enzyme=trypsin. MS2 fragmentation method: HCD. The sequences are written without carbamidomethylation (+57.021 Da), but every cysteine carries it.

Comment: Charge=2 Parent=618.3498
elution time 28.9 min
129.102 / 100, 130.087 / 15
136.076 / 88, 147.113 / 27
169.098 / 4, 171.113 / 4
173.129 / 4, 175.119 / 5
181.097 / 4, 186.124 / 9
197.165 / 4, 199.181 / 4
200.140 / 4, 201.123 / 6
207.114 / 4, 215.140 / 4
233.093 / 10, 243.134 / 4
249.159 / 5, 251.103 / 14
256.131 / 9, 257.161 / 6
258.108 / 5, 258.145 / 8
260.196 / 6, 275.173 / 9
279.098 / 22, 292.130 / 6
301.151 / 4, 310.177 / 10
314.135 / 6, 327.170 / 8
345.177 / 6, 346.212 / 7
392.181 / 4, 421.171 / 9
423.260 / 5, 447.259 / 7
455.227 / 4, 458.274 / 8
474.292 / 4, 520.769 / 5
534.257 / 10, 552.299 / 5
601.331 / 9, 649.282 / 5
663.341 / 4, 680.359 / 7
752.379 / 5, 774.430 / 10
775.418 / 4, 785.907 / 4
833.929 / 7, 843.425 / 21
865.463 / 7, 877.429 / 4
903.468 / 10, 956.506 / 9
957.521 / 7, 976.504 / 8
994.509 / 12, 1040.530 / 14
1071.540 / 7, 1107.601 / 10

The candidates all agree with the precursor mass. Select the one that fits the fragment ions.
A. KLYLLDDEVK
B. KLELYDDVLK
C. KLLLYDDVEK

Answer: B

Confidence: high
Identified fragments: y1-H2O+ = 129.102, y1-NH3+ = 130.087, imm. Y = 136.076, y1+ = 147.113, y2+ = 260.196, y4+ = 474.292, y6+ = 752.379, y7+ = 865.463, b7+ = 877.429, b8+ = 976.504, y8+ = 994.509, y9+ = 1107.601
Probably mixed in: YDIYQEIYK (2+, m/z 617.80): b2+ = 279.098, y2+ = 310.177, b3+ = 392.181, y3+ = 423.260, y4+ = 552.299, y5+ = 680.359, y6+ = 843.425, y7+ = 956.506, y8+ = 1071.540